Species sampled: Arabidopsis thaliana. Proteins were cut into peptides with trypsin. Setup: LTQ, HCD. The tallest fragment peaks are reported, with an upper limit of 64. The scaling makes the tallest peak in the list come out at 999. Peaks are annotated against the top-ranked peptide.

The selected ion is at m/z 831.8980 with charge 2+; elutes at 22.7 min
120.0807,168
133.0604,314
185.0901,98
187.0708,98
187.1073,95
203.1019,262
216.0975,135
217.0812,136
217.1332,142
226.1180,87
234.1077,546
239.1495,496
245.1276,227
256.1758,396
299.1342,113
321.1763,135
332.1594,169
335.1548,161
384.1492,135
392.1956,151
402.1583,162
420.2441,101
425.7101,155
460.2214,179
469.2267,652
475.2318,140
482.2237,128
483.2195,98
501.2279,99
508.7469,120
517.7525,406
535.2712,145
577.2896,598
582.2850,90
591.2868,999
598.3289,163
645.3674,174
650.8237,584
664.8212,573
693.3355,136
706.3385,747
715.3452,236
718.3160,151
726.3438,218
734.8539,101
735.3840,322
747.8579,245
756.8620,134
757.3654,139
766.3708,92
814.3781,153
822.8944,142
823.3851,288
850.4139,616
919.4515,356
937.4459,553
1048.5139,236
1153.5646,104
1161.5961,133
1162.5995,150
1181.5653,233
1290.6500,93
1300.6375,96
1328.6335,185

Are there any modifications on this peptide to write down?
No, none to report.

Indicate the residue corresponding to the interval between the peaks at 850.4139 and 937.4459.
Delta = 87.0320; match: serine (S) (residue mass 87.0320).

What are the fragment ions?
133.0604 y(1) +N, 234.1077 y(2) +T, 335.1548 y(3) +T, 482.2237 y(4) +F, 726.3438 y(6) +PF, 256.1758 b(2) +VR, 598.3289 b(6), 735.3840 b(7) +H, 850.4139 b(8) +D, 425.7101 b(8)^2+, 937.4459 b(9) +S, 469.2267 b(9)^2+, 517.7525 b(10)^2+ +P, 1181.5653 b(11) +F, 591.2868 b(11)^2+, 1328.6335 b(12) +F, 664.8212 b(12)^2+, 715.3452 b(13)^2+ +T, 216.0975 y(2)-H2O, 217.0812 y(2)-NH3, 239.1495 b(2)-NH3, 460.2214 b(9)-H2O^2+, 508.7469 b(10)-H2O^2+, 582.2850 b(11)-H2O^2+, 706.3385 b(13)-H2O^2+, 756.8620 b(14)-H2O^2+, 1153.5646 a(11), 1300.6375 a(12), 822.8944 precursor-H2O^2+, 823.3851 precursor-NH3^2+, 185.0901 internal-PS, 203.1019 internal-TT, 217.1332 internal-PF-CO, 245.1276 internal-PF, 332.1594 internal-SPF, 392.1956 internal-PFF, 120.0807 imm(F), 757.3654 b(14)-H2O^2+ iso1

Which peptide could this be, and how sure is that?
VRPSSAHDSPFFTTN
Probability: 0.99

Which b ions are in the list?
b2, b6, b7, b8, b9, b10, b11, b12 and b13.

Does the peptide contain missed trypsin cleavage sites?
Missed cleavages: none.